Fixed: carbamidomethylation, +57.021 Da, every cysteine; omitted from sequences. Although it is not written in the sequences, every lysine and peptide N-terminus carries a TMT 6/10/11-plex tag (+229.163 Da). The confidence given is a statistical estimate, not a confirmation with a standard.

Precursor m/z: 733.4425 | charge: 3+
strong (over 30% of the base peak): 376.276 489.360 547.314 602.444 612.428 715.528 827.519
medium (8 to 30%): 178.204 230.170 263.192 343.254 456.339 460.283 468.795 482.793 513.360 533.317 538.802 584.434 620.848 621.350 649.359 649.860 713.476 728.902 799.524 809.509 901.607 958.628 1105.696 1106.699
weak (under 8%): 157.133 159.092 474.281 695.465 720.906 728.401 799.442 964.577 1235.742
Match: LLGVTNHEFGWLLLK, probability 0.99
Modified residues: only the fixed ones | Chemical formula: C100[13C]8H170N22[15N]2O24 | Monoisotopic mass: 2197.3029 Da | Explained intensity: 84% | Backbone bonds with an ion: 14 of 14 | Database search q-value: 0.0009 | Observed mass: 2197.306 Da | Peptide ends: one end was not made by the enzyme
Marked peaks:
ion	m/z
W immonium	159.092
intact tag	230.170
b1+	343.254
y1+	376.276
b2+	456.339
b7-NH3++	474.281
b7++	482.793
y2+	489.360
b3+	513.360
b8-NH3++	538.802
b8++	547.314
y3-H2O+	584.434
y3+	602.444
b4+	612.428
b9++	620.848
b9++ isotope	621.350
b10++	649.359
b10++ isotope	649.860
b5-H2O+	695.465
b5+	713.476
y4+	715.528
a6+	799.524
b6-H2O+	809.509
b6+	827.519
y5+	901.607
y6+	958.628
b7+	964.577
y7+	1105.696
y7+ isotope	1106.699

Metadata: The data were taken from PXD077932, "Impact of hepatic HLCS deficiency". Organism: Mus musculus. For digestion, trypsin was used. The fragmentation method was HCD, and the measurements were made on Orbitrap Fusion Lumos.